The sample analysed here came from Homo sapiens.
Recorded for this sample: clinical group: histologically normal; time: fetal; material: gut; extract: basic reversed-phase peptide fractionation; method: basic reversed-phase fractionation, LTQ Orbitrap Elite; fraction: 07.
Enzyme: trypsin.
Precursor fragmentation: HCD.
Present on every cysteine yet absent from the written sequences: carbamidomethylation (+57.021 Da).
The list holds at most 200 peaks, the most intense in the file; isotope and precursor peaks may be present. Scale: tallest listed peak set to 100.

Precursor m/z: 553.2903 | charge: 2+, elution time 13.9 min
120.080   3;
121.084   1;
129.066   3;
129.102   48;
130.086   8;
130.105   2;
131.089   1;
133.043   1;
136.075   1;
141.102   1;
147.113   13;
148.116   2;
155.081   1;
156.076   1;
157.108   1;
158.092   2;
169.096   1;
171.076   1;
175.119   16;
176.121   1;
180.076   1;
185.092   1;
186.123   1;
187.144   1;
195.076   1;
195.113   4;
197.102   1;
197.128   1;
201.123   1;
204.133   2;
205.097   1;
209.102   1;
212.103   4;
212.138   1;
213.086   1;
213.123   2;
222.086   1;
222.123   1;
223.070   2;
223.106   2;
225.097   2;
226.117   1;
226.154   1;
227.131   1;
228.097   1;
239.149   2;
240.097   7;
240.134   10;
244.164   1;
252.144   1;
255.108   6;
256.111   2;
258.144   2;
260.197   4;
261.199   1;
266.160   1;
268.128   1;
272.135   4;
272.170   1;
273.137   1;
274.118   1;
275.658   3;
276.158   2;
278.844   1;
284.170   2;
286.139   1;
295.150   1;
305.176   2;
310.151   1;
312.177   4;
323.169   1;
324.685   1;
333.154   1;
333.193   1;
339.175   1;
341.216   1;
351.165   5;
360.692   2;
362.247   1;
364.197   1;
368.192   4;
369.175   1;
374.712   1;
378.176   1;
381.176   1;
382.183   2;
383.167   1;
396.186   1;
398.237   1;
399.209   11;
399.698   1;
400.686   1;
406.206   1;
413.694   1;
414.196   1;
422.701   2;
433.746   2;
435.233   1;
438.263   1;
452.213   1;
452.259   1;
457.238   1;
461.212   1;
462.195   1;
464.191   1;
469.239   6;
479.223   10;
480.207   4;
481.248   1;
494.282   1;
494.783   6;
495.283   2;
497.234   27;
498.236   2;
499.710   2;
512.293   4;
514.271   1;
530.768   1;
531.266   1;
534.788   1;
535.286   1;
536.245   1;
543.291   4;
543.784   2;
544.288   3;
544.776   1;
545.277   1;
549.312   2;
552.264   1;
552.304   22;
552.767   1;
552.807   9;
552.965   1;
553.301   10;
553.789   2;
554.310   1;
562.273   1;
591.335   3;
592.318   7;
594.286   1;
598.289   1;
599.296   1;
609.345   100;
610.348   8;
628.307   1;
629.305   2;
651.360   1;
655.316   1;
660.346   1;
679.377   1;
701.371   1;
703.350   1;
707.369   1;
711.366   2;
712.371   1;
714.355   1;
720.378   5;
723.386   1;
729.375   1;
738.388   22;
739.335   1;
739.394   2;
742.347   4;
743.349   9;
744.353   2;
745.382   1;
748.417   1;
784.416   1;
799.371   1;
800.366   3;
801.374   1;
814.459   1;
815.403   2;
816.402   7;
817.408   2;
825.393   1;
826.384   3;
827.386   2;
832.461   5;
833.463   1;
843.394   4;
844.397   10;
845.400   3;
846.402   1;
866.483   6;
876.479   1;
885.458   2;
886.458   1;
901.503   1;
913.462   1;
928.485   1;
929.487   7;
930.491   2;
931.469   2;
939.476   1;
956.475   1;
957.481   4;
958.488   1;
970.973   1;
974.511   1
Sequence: (-17.03)-QQKEPLSHR
Probability: 99%
Other contenders: none
Formula: C47H76N16O15
Measured neutral mass: 1104.566 Da
Peak assignments:
175.119 y1
312.177 y2
399.209 y3
512.293 y4
609.345 y5
305.176 y5 2+
738.388 y6
866.483 y7
433.746 y7 2+
240.097 b2
368.192 b3
497.234 b4
594.286 b5
707.369 b6
931.469 b8
157.108 y1-H2O
158.092 y1-NH3
295.150 y2-NH3
382.183 y3-NH3
494.282 y4-H2O
591.335 y5-H2O
592.318 y5-NH3
720.378 y6-H2O
360.692 y6-H2O 2+
222.086 b2-H2O
223.070 b2-NH3
351.165 b3-NH3
479.223 b4-H2O
480.207 b4-NH3
212.103 a2
469.239 a4
679.377 a6
544.776 p-NH3 2+
197.102 internal SH-CO
201.123 internal LS
225.097 internal SH
240.134 internal KE-H2O
258.144 internal KE
435.233 internal PLSH
176.121 y1 iso1
498.236 b4 iso1
545.277 p-NH3 2+ iso1
610.348 y5 iso1
739.394 y6 iso1